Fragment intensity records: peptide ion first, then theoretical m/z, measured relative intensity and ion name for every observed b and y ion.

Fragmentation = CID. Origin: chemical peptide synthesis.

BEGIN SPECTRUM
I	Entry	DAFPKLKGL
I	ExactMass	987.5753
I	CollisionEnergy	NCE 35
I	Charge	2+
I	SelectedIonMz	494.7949
MZ | RelativeIntensity | Ion
187.0713 | 80 | b2
189.1234 | 50 | y2
279.7023 | 20 | y5 2+
317.2183 | 40 | y3
328.2287 | 190 | y6 2+
334.1397 | 80 | b3
336.6894 | 10 | b6 2+
401.7629 | 619 | y7 2+
429.2476 | 40 | b8 2+
430.3024 | 60 | y4
431.1925 | 10 | b4
437.2815 | 240 | y8 2+
558.3973 | 50 | y5
559.2875 | 20 | b5
655.4501 | 999 | y6
672.3715 | 50 | b6
800.4665 | 100 | b7
802.5186 | 80 | y7
END SPECTRUM

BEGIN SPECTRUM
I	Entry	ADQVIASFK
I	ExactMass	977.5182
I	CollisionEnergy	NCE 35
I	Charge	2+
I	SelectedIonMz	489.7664
MZ | RelativeIntensity | Ion
147.1128 | 30 | y1
187.0713 | 120 | b2
283.1708 | 10 | y5 2+
294.1812 | 110 | y2
315.1299 | 290 | b3
332.7050 | 40 | y6 2+
381.2133 | 420 | y3
396.7343 | 599 | y7 2+
414.1983 | 370 | b4
452.2504 | 609 | y4
454.2478 | 80 | y8 2+
527.2824 | 280 | b5
565.3344 | 999 | y5
598.3195 | 240 | b6
664.4028 | 559 | y6
685.3515 | 70 | b7
792.4614 | 230 | y7
832.4199 | 80 | b8
907.4883 | 10 | y8
END SPECTRUM

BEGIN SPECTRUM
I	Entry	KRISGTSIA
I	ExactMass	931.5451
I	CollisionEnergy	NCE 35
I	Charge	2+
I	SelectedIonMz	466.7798
MZ | RelativeIntensity | Ion
203.1390 | 40 | y2
285.2033 | 30 | b2
322.1979 | 40 | b6 2+
365.7140 | 110 | b7 2+
391.2187 | 70 | y4
398.2874 | 40 | b3
422.2560 | 999 | b8 2+
485.3195 | 40 | b4
542.3409 | 20 | b5
643.3886 | 100 | b6
730.4206 | 110 | b7
804.4574 | 20 | y8
END SPECTRUM

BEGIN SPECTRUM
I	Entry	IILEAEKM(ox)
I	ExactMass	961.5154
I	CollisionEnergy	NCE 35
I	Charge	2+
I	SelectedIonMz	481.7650
MZ | RelativeIntensity | Ion
166.0532 | 40 | y1
227.1754 | 360 | b2
294.1482 | 40 | y2
340.2595 | 80 | b3
368.6809 | 130 | y6 2+
423.1908 | 70 | y3
425.2230 | 20 | y7 2+
469.3021 | 70 | b4
494.2279 | 160 | y4
540.3392 | 40 | b5
623.2705 | 230 | y5
669.3818 | 40 | b6
736.3546 | 999 | y6
797.4767 | 80 | b7
849.4387 | 30 | y7
END SPECTRUM

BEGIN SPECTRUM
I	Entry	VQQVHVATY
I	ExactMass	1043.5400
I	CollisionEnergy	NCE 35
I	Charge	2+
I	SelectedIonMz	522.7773
MZ | RelativeIntensity | Ion
182.0812 | 370 | y1
228.1343 | 400 | b2
283.1288 | 699 | y2
346.1979 | 30 | b6 2+
354.1660 | 70 | y3
356.1928 | 140 | b3
381.7165 | 80 | b7 2+
409.2138 | 100 | y7 2+
432.2403 | 849 | b8 2+
453.2344 | 120 | y4
455.2613 | 220 | b4
473.2431 | 150 | y8 2+
590.2933 | 290 | y5
592.3202 | 280 | b5
689.3617 | 220 | y6
691.3886 | 250 | b6
762.4257 | 999 | b7
817.4203 | 889 | y7
863.4734 | 719 | b8
945.4789 | 20 | y8
END SPECTRUM

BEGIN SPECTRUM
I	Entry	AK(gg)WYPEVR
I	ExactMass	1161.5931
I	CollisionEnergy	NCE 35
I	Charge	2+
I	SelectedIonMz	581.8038
MZ | RelativeIntensity | Ion
175.1190 | 20 | y1
274.1874 | 140 | y2
314.1823 | 210 | b2
403.2299 | 30 | y3
500.2827 | 839 | y4
546.2853 | 80 | y7 2+
663.3461 | 689 | y5
760.3777 | 20 | b5
849.4254 | 999 | y6
889.4203 | 80 | b6
988.4887 | 50 | b7
END SPECTRUM

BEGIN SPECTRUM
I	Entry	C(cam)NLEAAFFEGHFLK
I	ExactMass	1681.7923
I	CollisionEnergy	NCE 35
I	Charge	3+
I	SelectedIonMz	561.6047
MZ | RelativeIntensity | Ion
260.1969 | 30 | y2
272.6657 | 10 | y4 2+
275.0808 | 130 | b2
301.1765 | 30 | y5 2+
365.6978 | 20 | y6 2+
388.1649 | 100 | b3
407.2653 | 60 | y3
439.2320 | 220 | y7 2+
512.7662 | 140 | y8 2+
517.2075 | 60 | b4
544.3242 | 130 | y4
548.2847 | 190 | y9 2+
583.8033 | 559 | y10 2+
588.2446 | 30 | b5
601.3456 | 240 | y5
648.3246 | 579 | y11 2+
659.2817 | 90 | b6
704.8666 | 999 | y12 2+
712.3086 | 100 | b12 2+
730.3882 | 250 | y6
761.8881 | 150 | y13 2+
768.8506 | 50 | b13 2+
806.3502 | 110 | b7
877.4567 | 190 | y7
953.4186 | 20 | b8
1024.5250 | 40 | y8
END SPECTRUM

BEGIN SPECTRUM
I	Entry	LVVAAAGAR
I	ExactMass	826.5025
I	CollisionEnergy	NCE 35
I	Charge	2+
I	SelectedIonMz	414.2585
MZ | RelativeIntensity | Ion
213.1598 | 410 | b2
246.1561 | 20 | y2
303.1775 | 140 | y3
308.1823 | 110 | y7 2+
312.2282 | 130 | b3
374.2146 | 140 | y4
383.2653 | 90 | b4
445.2518 | 170 | y5
454.3024 | 110 | b5
516.2889 | 240 | y6
525.3395 | 140 | b6
582.3610 | 20 | b7
615.3573 | 999 | y7
END SPECTRUM

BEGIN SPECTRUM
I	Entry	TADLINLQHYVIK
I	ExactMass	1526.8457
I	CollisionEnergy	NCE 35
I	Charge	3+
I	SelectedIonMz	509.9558
MZ | RelativeIntensity | Ion
173.0921 | 40 | b2
288.1190 | 20 | b3
503.7694 | 30 | b9 2+
564.3322 | 90 | y9 2+
620.8743 | 90 | y10 2+
678.3877 | 999 | y11 2+
713.9062 | 70 | y12 2+
END SPECTRUM

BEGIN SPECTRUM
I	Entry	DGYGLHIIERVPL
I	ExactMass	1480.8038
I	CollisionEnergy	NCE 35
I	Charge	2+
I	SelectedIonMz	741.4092
MZ | RelativeIntensity | Ion
229.1547 | 140 | y2
328.2231 | 30 | y3
393.1405 | 40 | b4
484.3242 | 140 | y4
488.8005 | 180 | y8 2+
499.7507 | 20 | b9 2+
506.2245 | 40 | b5
545.3426 | 30 | y9 2+
573.8533 | 100 | y10 2+
577.8013 | 509 | b10 2+
613.3668 | 739 | y5
627.3355 | 999 | b11 2+
643.2834 | 220 | b6
655.3850 | 110 | y11 2+
675.8619 | 160 | b12 2+
683.8957 | 559 | y12 2+
726.4509 | 400 | y6
756.3675 | 220 | b7
839.5349 | 330 | y7
869.4516 | 140 | b8
976.5938 | 320 | y8
998.4942 | 100 | b9
1089.6779 | 10 | y9
1146.6993 | 40 | y10
1154.5953 | 70 | b10
1253.6637 | 559 | b11
END SPECTRUM

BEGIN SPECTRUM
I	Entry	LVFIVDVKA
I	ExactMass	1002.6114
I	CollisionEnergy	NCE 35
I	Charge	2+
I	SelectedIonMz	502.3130
MZ | RelativeIntensity | Ion
213.1598 | 250 | b2
218.1499 | 30 | y2
317.2183 | 70 | y3
360.2282 | 80 | b3
396.2367 | 130 | y7 2+
432.2453 | 90 | y4
445.7709 | 60 | y8 2+
457.7891 | 320 | b8 2+
473.3122 | 150 | b4
531.3137 | 180 | y5
572.3807 | 120 | b5
644.3978 | 140 | y6
687.4076 | 80 | b6
786.4760 | 170 | b7
791.4662 | 999 | y7
890.5346 | 10 | y8
914.5710 | 20 | b8
END SPECTRUM